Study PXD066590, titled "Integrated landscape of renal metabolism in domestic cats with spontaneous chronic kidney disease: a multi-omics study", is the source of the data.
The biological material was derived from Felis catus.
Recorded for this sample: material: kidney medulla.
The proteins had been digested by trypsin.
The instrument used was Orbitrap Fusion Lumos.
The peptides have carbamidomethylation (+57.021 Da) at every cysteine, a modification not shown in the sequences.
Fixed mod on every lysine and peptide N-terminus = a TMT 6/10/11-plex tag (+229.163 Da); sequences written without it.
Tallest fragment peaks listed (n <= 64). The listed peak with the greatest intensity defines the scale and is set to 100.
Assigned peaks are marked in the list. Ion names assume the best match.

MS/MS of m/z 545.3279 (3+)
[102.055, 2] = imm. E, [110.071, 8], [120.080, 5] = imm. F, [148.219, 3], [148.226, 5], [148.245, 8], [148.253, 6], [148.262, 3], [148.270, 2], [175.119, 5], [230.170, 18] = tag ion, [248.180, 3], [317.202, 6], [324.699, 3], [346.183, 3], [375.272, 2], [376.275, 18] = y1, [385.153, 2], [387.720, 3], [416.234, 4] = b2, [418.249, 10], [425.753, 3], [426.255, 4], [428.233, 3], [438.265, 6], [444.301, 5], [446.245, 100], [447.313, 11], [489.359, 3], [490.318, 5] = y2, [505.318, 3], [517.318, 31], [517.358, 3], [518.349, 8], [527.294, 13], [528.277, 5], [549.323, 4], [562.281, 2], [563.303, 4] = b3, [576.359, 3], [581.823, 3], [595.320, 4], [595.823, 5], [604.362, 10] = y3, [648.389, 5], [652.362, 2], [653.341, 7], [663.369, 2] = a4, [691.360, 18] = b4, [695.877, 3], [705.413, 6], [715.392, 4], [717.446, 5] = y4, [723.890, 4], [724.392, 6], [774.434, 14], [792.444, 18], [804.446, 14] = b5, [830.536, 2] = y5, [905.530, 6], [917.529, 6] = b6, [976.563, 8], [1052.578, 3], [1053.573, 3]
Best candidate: EGFQLLLNNK
Estimated confidence: confident
Molecular formula: C69[13C]8H126N16[15N]2O20
Precursor error: +0.8 ppm
Share of listed intensity explained: 23%
Taxon: Felis catus
Residues the ladder does not order: E1-G2